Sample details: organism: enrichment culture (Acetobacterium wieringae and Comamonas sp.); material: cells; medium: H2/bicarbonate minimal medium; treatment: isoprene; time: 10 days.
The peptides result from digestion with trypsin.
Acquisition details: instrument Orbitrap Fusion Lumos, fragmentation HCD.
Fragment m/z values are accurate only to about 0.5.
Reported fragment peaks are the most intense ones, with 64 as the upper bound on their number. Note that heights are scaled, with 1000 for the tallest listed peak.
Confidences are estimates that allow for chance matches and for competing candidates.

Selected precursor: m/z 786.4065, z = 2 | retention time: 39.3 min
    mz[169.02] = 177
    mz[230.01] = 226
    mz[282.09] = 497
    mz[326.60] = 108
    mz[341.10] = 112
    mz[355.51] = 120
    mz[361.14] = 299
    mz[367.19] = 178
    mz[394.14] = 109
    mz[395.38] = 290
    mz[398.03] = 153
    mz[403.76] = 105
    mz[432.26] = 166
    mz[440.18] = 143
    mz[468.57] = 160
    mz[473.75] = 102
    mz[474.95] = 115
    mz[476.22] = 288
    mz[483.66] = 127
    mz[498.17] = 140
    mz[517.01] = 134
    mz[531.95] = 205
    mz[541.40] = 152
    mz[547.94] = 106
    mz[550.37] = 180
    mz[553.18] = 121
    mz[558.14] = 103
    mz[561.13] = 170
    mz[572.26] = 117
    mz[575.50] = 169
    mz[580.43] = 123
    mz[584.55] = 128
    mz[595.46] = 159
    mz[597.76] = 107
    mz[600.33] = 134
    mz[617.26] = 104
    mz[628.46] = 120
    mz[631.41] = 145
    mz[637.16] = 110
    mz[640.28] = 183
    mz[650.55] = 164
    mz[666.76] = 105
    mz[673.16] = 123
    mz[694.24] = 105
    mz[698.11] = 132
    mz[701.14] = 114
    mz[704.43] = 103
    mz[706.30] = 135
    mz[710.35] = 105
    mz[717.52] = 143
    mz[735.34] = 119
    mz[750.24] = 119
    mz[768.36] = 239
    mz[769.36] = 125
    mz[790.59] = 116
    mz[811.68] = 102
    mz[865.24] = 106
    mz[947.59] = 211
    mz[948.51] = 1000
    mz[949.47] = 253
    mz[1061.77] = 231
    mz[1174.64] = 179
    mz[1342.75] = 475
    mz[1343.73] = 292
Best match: TQPALLPFIDN(deam)EGR
Reliability: 98%
Alternatives: none close
Elemental formula: C70H110N18O23; Bond coverage: 7 of 13; Order taken from the database: T1-Q2, P3-A4, P7-F8, I9-D10, E12-R14
Peak annotations: 230.01 b2; 361.14 y3; 398.03 b4; 474.95 y8^2+; 476.22 y4; 704.43 y6; 948.51 y8; 949.47 y8 M+1; 1061.77 y9; 1174.64 y10; 1342.75 y12; 1343.73 y12 M+1